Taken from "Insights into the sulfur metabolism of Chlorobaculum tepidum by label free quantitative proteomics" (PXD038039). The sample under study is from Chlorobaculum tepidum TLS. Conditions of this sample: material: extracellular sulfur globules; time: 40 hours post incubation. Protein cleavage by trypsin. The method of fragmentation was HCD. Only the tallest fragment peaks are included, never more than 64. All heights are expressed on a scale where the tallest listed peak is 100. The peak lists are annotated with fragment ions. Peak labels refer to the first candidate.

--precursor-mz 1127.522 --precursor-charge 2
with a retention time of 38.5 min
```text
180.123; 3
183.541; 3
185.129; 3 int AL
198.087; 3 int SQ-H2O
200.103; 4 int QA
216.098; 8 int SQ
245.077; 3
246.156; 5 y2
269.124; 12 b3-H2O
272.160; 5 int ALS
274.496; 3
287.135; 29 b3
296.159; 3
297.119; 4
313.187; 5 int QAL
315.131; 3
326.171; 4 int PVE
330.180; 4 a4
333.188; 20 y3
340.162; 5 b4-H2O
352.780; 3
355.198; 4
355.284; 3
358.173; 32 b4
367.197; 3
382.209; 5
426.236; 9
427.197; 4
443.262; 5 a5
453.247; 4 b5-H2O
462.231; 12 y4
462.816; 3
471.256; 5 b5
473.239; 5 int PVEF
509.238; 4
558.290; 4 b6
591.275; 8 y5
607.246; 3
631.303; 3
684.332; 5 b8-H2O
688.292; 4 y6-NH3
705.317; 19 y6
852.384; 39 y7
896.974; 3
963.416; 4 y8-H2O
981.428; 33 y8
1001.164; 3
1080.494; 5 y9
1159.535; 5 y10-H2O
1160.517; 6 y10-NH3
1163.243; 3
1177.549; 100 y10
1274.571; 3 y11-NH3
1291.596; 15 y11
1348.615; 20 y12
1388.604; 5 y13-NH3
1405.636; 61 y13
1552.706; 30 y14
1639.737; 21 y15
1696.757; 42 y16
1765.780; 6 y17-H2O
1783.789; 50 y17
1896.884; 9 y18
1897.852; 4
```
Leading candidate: ASQALSGSFGGNPVEFNEESAR - confident, 99%
Theoretical neutral mass: 2253.0298 Da
Protein: Alcohol dehydrogenase, iron-containing (CT1152, Q8KDA2)
Position in protein: 349-370
Organism: Chlorobaculum tepidum
Residues the ladder does not order: A1-Q3, A21-R22